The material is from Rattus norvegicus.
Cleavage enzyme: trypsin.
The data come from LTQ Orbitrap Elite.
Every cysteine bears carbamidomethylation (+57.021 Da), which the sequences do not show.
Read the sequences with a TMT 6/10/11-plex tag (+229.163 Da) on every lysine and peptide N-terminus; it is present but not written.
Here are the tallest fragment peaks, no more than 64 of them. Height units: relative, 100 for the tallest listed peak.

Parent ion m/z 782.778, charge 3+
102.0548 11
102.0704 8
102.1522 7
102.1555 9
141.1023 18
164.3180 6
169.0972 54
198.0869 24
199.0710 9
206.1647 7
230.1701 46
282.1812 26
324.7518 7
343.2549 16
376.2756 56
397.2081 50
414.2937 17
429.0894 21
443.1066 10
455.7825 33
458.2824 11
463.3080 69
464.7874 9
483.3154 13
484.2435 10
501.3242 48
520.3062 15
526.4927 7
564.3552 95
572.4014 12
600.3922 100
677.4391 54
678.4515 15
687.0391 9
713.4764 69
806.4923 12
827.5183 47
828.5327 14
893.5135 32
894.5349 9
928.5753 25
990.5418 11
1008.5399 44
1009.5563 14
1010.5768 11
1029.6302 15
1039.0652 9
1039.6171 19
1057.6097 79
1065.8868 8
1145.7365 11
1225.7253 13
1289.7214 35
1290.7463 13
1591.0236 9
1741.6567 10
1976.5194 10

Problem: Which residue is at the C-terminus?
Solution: K = lysine.

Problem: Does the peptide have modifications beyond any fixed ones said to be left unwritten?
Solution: Nope.

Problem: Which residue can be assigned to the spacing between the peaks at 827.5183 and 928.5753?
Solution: Here the gap is 101.0570, a match for threonine (T) with its residue mass of 101.0477.

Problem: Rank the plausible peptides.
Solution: {"LASVLNTEPALDSELTSK": "confident, 99%"}

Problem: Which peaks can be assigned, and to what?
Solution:
b4	600.3922
y3	564.3552
b8	1057.6097
y2	463.3080
b5	713.4764
y1	376.2756
internal-PA	169.0972
y4	677.4391
internal-PALD	397.2081
b3	501.3242
b6	827.5183
whole tag	230.1701
y7	1008.5399
y10	1289.7214
y6	893.5135
internal-PAL	282.1812
b7	928.5753
internal-PA-CO	141.1023
b2	414.2937
b1	343.2549
b3-H2O	483.3154
a4	572.4014
immonium E	102.0548
internal-PALDS	484.2435

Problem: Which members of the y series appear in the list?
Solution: y1, y2, y3, y4, y6, y7 and y10.